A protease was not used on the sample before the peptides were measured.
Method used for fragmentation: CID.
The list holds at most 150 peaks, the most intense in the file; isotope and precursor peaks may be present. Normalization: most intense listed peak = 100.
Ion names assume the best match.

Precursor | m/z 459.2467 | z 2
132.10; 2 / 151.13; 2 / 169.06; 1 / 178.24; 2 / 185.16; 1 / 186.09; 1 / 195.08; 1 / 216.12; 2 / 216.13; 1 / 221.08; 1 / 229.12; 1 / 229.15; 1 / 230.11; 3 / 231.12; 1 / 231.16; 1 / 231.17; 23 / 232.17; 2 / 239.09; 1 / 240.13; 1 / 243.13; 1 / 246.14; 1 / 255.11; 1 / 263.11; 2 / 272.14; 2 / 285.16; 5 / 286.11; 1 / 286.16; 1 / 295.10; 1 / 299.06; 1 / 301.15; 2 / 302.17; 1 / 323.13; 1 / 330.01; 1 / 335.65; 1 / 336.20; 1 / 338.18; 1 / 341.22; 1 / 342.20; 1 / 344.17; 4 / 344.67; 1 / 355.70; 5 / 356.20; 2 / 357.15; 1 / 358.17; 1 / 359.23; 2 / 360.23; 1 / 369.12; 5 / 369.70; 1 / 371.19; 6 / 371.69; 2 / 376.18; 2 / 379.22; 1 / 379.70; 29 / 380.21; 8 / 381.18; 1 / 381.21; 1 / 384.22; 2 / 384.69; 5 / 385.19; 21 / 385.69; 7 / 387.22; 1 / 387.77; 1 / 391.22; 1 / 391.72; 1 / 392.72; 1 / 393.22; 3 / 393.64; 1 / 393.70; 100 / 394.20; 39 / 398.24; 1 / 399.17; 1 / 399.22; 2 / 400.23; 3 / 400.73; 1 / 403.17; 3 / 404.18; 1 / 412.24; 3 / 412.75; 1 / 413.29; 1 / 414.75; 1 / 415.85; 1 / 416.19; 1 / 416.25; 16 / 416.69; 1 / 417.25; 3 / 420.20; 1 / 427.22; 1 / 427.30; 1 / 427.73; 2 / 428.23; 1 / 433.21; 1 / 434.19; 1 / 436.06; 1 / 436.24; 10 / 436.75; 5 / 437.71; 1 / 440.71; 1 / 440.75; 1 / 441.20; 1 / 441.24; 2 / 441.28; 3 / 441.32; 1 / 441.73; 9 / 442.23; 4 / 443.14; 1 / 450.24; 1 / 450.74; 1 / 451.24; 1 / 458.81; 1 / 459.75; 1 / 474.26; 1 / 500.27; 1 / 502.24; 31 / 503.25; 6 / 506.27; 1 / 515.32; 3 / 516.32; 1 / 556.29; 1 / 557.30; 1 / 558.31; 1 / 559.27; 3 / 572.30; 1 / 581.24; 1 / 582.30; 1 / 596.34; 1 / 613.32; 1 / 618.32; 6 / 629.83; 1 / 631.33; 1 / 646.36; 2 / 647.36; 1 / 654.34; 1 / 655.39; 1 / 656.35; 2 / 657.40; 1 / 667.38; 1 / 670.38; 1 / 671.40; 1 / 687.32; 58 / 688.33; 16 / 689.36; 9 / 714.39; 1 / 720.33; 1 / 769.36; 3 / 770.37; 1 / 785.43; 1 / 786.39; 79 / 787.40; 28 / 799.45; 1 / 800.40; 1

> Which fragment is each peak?
y1: 132.10
y2: 231.17
y3: 359.23
y4: 416.25
y5: 515.32
y6: 646.36
b2: 272.14
b3: 403.17
b4: 502.24
b5: 559.27
b6: 687.32
b6^2: 344.17
b7: 786.39
b7^2: 393.70
y3-H2O: 341.22
y3-NH3: 342.20
y4-H2O: 398.24
y4-NH3: 399.22
y7-NH3: 785.43
y7-NH3^2: 393.22
b2-NH3: 255.11
b6-NH3^2: 335.65
b7-NH3: 769.36
b7-H2O^2: 384.69
b7-NH3^2: 385.19
prec-H2O^2: 450.24
int. GQ: 186.09
int. MV: 231.12
int. VGQ: 285.16
int. RMV: 387.22
y2 isotope: 232.17
int. VGQ isotope: 286.16
b6^2 isotope: 344.67
y3 isotope: 360.23
b7-NH3^2 isotope: 385.69
b7^2 isotope: 394.20
b3 isotope: 404.18
y4 isotope: 417.25
b4 isotope: 503.25
y5 isotope: 516.32
y6 isotope: 647.36
b6 isotope: 688.33
b7-NH3 isotope: 770.37
b7 isotope: 787.40

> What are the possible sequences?
DRMVGQVL
Confidence in the match: high, 99%

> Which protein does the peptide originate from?
Eukaryotic translation initiation factor 2 subunit 3 (EIF2S3, P41091), residues 351 to 358.

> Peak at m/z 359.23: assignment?
Assignment for m/z 359.23: y3, i.e. the last 3 residues (QVL), charge 1+.